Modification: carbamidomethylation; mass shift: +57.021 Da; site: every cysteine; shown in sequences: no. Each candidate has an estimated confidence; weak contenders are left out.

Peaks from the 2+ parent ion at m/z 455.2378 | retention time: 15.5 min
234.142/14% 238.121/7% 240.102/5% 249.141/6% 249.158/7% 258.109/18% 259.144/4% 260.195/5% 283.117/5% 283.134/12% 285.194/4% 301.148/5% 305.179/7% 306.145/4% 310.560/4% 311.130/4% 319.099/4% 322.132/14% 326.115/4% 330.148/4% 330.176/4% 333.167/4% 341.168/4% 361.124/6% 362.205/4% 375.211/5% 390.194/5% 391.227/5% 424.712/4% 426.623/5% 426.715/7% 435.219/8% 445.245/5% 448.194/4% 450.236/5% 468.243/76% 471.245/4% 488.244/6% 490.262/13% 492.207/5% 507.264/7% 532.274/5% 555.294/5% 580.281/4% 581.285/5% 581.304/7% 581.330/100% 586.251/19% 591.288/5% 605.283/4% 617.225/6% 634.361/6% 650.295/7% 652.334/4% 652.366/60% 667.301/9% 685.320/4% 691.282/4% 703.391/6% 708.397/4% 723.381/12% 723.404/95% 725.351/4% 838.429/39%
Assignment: ADAALYASK (99%)
Monoisotopic mass: 908.4603 Da; Precursor error: +0.8 ppm; Intensity explained: 59%; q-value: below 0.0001; From protein: diguanylate cyclase (dgcB, A0A0H3CAN8); Neutral mass: 908.461 Da
Ion assignments:
| m/z | ion |
|---|---|
| 234.142 | y2 |
| 305.179 | y3 |
| 468.243 | y4 |
| 581.330 | y5 |
| 652.366 | y6 |
| 723.404 | y7 |
| 362.205 | y7 2+ |
| 838.429 | y8 |
| 258.109 | b3 |
| 605.283 | b6 |
| 450.236 | y4-H2O |
| 634.361 | y6-H2O |
| 240.102 | b3-H2O |
| 311.130 | b4-H2O |

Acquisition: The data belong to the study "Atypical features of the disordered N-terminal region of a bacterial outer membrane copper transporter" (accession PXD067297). Biological source: Caulobacter vibrioides NA1000. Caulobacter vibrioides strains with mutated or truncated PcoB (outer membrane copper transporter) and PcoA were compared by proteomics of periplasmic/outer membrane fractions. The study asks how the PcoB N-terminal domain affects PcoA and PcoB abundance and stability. Proteins were digested with trypsin. The experiment used timsTOF Pro as its mass spectrometer.